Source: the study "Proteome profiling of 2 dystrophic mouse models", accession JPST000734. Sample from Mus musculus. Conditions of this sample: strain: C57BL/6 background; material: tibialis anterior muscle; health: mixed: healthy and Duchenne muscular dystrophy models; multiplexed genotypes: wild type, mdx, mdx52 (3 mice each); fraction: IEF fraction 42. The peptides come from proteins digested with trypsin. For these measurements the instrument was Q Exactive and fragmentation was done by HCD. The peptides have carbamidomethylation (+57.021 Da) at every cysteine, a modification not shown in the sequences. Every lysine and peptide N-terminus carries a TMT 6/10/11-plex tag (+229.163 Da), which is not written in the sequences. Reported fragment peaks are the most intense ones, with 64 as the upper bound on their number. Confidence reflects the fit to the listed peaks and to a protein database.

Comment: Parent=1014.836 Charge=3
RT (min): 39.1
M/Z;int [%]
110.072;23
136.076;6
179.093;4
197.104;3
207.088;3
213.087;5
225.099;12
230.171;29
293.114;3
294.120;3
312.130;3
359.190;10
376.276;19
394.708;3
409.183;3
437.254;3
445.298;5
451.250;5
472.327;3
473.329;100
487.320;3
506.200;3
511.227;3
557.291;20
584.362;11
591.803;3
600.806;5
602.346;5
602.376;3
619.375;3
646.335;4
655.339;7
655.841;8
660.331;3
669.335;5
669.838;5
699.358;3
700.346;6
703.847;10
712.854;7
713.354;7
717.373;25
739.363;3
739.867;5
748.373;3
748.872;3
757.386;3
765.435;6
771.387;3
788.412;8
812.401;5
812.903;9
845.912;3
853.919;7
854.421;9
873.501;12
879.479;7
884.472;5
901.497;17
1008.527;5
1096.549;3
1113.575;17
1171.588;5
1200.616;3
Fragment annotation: 110.07 = imm. H; 136.08 = imm. Y; 197.10 = int SH-CO; 207.09 = int SH-H2O; 213.09 = int PD; 225.10 = int SH; 230.17 = cleaved tag; 293.11 = int YE; 294.12 = int SHS-H2O; 312.13 = int SHS; 359.19 = b4^2; 376.28 = y1; 394.71 = b5^2; 451.25 = b6^2; 473.33 = y2; 487.32 = b2; 557.29 = b8^2; 584.36 = y3-H2O; 591.80 = b9-H2O^2; 600.81 = b9^2; 602.35 = b3; 602.38 = y3; 660.33 = b10-H2O^2; 669.34 = b10^2; 669.84 = b10^2 13C; 699.36 = b4-H2O; 700.35 = b4-NH3; 703.85 = b11-H2O^2; 712.85 = b11^2; 713.35 = b11^2 13C; 717.37 = b4; 739.36 = b12-H2O^2; 739.87 = b12-H2O^2 13C; 748.37 = b12^2; 748.87 = b12^2 13C; 765.44 = y4; 771.39 = b5-NH3; 788.41 = b5; 812.40 = b13^2; 812.90 = b13^2 13C; 853.92 = b14-H2O^2; 854.42 = b14-H2O^2 13C; 873.50 = a6; 879.48 = y5; 884.47 = b6-NH3; 901.50 = b6; 1008.53 = y6; 1096.55 = b8-NH3; 1113.58 = b8; 1171.59 = y7; 1200.62 = b9
Likeliest peptide: TRDDALPDSHSAQTFYENYEPK
Posterior probability: 99%
Competing matches: none
Modified residues: only the fixed ones
Elemental formula: C128[13C]8H202N32[15N]2O45
Monoisotopic mass: 3041.4772 Da
Cleavages seen: 18 of 21
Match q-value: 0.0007
Protein: Phosphorylase b kinase gamma catalytic chain, skeletal muscle/heart isoform (Phkg1, P07934)
Location: 2-23
Species: Mus musculus
Neutral mass: 3041.486 Da